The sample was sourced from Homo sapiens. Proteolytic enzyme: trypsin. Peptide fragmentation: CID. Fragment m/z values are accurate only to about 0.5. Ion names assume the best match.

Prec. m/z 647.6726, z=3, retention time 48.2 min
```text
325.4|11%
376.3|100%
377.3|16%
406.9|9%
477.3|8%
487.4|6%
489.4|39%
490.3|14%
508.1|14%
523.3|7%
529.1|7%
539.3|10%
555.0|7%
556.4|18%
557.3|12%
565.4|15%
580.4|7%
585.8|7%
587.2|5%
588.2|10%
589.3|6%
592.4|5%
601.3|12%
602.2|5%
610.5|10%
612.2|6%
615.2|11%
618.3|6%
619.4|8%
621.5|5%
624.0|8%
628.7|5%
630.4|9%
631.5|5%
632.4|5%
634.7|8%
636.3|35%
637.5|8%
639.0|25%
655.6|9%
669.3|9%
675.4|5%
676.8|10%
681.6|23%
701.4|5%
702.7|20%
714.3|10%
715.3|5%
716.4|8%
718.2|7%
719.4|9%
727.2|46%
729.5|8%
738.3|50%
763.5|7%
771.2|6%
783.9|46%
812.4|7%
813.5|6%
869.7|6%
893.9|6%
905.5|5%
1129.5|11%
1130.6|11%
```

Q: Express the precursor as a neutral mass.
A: The value is 1939.996 Da, the product of (m/z − 1.00728) and 3.

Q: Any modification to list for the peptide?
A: Yes, the peptide is modified: a TMT 6/10/11-plex tag on the N-terminus, carbamidomethylation on C10 and a TMT 6/10/11-plex tag on K12.

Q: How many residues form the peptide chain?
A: Residues: 12.

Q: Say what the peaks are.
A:
- 376.3: y1
- 727.2: b10^2
- 489.4: y2
- 556.4: b8-H2O^2
- 377.3: y1 iso1
- 565.4: b8^2
- 490.3: y2 iso1
- 508.1: b7^2
- 601.3: b3
- 1129.5: b8
- 325.4: y3^2
- 714.3: b4
- 406.9: y4^2
- 585.8: y7^2
- 812.4: y4
- 715.3: b4 iso1
- 632.4: y3-NH3
- 602.2: b3 iso1

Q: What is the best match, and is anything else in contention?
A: (+229.16)-EIELGNEDYC(+57.02)IK(+229.16), probability 99%

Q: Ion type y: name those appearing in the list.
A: y1, y2, y3, y4 and y7.